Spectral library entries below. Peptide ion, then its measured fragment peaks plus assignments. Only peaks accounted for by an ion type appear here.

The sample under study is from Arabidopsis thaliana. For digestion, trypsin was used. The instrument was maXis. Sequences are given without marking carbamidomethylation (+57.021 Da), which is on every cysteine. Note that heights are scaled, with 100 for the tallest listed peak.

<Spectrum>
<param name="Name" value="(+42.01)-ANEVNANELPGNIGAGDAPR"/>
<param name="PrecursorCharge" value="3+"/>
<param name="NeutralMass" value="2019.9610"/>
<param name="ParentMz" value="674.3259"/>
<mass_to_charge>643.314 1024.515 357.138 884.370 512.761 515.255 343.207 641.287 927.463 586.289 228.096 456.205 315.129 382.205 357.173 570.248 1137.595 756.402 625.297</mass_to_charge>
<rel_int>100 85 37 28 26 26 16 14 13 12 10 10 9 9 8 7 7 7 6</rel_int>
<annotation>"y7" "y11" "b3" "b8" "y11 2+" "y5" "y3" "b6" "y10" "y6" "b2" "b4" "int. ANE" "int. LPGN" "int. NEL" "b5" "y12" "y8" "y7-H2O"</annotation>
</Spectrum>
Match confidence: 99%